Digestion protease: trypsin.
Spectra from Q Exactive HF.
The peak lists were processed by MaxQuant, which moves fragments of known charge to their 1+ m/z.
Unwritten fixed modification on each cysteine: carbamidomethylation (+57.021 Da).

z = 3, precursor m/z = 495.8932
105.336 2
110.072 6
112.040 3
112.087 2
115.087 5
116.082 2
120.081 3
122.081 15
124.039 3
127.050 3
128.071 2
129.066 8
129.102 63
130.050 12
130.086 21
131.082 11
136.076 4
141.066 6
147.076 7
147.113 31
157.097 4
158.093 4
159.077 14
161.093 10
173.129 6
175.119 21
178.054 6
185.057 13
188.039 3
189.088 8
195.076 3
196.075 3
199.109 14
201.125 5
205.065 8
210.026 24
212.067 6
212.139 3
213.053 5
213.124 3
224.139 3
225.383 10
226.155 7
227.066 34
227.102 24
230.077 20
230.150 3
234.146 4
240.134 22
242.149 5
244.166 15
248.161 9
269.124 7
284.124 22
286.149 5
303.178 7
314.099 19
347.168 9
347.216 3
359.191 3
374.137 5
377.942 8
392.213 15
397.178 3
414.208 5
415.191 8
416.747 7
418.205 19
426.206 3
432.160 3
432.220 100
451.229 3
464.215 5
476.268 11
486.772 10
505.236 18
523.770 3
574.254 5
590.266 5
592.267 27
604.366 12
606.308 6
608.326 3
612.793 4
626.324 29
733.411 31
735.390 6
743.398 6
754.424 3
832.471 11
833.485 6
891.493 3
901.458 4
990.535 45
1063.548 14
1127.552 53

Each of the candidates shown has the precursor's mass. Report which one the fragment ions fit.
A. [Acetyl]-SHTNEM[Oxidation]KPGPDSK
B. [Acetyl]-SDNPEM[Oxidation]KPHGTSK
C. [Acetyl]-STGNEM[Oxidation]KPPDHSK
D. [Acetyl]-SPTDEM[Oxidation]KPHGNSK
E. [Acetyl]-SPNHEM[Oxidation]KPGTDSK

B fits best.

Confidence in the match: confident, 99%
Ion assignments:
ion	m/z
y1	147.113
y2	234.146
y4	392.213
y6	626.324
y7	754.424
y8	901.458
y8(2+)	451.229
y10	1127.552
b1	130.050
y1-18	129.102
y1-17	130.086
y10-64	1063.548
y11-17(2+)	612.793
b2-18	227.066
PEM[Oxidation] internal	374.137
immonium H	110.072